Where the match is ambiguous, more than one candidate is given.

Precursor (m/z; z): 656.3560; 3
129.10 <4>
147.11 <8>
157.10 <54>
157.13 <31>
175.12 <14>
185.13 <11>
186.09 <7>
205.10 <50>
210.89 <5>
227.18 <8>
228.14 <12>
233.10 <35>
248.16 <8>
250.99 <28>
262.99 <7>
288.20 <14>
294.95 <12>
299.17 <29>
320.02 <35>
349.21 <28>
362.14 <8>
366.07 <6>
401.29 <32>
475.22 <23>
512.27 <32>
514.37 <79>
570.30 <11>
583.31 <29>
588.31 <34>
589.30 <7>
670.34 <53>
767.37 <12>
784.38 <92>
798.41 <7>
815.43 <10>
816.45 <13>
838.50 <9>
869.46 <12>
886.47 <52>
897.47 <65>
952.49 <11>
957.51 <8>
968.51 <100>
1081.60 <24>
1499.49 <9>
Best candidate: TMELLINAIAINSAYTTK, 99%
Modifications: none
Calculated monoisotopic mass: 1966.0445 Da
Error: +0.8 ppm
Protein: Plasma membrane calcium-transporting ATPase 2 (ATP2B2, Q01814)
Order not fixed by the main ion series: T1-M2, I6-N7
Fragment matches: 129.10 is y1-18 | 147.11 is y1 | 157.13 is AI-28 internal | 185.13 is AI internal | 186.09 is NA internal | 205.10 is a2 | 227.18 is LL internal | 228.14 is IN internal | 233.10 is b2 | 248.16 is y2 | 299.17 is INA internal | 349.21 is y3 | 362.14 is b3 | 475.22 is b4 | 512.27 is y4 | 570.30 is b5-18 | 583.31 is y5 | 588.31 is b5 | 670.34 is y6 | 767.37 is y7-17 | 784.38 is y7 | 798.41 is b7-17 | 815.43 is b7 | 869.46 is b8-17 | 886.47 is b8 | 897.47 is y8 | 968.51 is y9 | 1081.60 is y10

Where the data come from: The sample was taken from Homo sapiens. The proteins had been digested by trypsin. How were the ions fragmented? By HCD.